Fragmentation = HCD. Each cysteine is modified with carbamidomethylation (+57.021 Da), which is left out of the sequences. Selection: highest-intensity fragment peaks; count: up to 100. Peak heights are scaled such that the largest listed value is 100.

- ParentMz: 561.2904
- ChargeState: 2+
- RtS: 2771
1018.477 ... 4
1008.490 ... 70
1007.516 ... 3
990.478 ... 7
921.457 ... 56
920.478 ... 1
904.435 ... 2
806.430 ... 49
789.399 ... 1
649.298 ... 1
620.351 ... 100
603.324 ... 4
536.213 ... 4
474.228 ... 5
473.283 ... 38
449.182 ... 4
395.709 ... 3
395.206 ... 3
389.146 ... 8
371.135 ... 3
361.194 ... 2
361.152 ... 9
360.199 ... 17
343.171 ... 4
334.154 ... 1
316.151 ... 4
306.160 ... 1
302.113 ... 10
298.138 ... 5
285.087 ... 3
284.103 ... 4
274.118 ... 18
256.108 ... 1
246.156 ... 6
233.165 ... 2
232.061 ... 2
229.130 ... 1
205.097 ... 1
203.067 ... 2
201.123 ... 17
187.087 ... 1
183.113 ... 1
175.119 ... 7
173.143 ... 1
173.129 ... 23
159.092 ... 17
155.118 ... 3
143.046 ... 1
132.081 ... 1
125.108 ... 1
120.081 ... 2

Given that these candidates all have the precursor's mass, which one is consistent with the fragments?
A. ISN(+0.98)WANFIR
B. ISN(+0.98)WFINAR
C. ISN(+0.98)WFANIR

Choice B, ISN(+0.98)WFINAR. Series b and y, matched ions: 7 for A, 11 for B and 9 for C.

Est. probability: 99%
Peaks accounted for: y1 = 175.12; y2 = 246.16; y3 = 360.20; y4 = 473.28; y5 = 620.35; y6 = 806.43; y7 = 921.46; y8 = 1008.49; b2 = 201.12; b3 = 316.15; b5 = 649.30; y2-NH3 = 229.13; y3-NH3 = 343.17; y5-NH3 = 603.32; y6-NH3 = 789.40; y6-NH3(2+) = 395.21; y7-NH3 = 904.44; y8-H2O = 990.48; b2-H2O = 183.11; b3-H2O = 298.14; a2 = 173.13; internal SN(+0.98) = 203.07; internal N(+0.98)W-CO = 274.12; internal N(+0.98)W = 302.11; internal WF-CO = 306.16; internal WF = 334.15; internal SN(+0.98)W-H2O = 371.14; internal SN(+0.98)W = 389.15; internal N(+0.98)WF = 449.18; internal SN(+0.98)WF = 536.21; Imm-F = 120.08; Imm-W = 159.09